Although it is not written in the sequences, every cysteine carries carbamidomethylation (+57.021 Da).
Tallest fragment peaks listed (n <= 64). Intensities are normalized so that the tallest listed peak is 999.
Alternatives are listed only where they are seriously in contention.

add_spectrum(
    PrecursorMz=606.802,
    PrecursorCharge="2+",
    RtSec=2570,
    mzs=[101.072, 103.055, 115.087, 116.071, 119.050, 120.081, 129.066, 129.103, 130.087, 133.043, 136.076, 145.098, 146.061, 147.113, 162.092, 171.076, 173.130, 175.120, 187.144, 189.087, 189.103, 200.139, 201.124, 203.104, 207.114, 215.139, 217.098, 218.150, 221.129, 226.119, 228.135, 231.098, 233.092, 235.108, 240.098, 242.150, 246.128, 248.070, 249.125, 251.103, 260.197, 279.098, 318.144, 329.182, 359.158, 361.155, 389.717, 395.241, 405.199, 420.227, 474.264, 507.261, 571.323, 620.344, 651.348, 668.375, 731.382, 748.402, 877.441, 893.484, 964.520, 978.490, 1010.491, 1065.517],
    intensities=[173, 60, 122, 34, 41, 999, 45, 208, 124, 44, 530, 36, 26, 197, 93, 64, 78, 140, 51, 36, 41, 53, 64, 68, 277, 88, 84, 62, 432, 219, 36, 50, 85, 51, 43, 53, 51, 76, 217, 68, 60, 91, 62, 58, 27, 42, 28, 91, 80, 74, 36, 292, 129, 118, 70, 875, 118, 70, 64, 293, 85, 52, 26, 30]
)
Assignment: FSTEQLSCIK - 99%
Chemical formula: C52H85N13O18S; Share of listed intensity explained: 40%; Bonds covered: 9 of 9; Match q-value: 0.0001; Order taken from the database: none
What each peak is:
imm(F)	120.081
y4	507.261
a2	207.114
y1-18	129.103
y1	147.113
imm(Q)	101.072
y1-17	130.087
y5	620.344
y6-17	731.382
b2-18	217.098
y3	420.227
y6	748.402
y7	877.441
b3-18	318.144
y2	260.197
internal QLS	329.182
y8	978.490
b2	235.108
imm(C(cam))	133.043
internal LSC	361.155
y9	1065.517
internal TEQ	359.158

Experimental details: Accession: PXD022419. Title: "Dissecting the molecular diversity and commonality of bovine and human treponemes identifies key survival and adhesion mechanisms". Conditions of this sample: organism: Treponema sp. T19; material: cell pellet. Proteins were subjected to digestion with trypsin. These spectra were measured on Q Exactive.